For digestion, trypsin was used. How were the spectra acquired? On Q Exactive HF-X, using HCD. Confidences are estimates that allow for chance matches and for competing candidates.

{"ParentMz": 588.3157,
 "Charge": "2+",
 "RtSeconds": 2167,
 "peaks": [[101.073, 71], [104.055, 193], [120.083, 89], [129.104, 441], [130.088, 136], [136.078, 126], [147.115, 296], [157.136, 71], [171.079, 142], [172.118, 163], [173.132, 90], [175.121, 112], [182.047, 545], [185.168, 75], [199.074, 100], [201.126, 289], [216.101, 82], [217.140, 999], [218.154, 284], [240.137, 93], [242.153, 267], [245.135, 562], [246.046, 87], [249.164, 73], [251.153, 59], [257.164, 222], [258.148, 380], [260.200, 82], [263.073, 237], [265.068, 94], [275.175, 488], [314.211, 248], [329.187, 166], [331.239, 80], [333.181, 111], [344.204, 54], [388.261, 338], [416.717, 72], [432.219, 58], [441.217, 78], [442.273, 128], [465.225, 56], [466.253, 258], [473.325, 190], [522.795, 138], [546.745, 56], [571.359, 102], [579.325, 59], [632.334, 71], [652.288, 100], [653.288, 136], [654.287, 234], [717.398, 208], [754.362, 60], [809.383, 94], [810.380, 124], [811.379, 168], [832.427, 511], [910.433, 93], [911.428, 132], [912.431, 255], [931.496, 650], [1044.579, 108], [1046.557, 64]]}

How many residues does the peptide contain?
10 amino acid residues.

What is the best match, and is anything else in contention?
#1 MLVDEDGKLR [0.99]

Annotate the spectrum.
a2 (217.140); y8 (931.496); b2 (245.135); y7 (832.427); y8++ (466.253); y6 (717.398); immonium M (104.055); y4 (473.325); y9++ (522.795); y1 (175.121); y9 (1044.579); y7++ (416.717); b3 (344.204)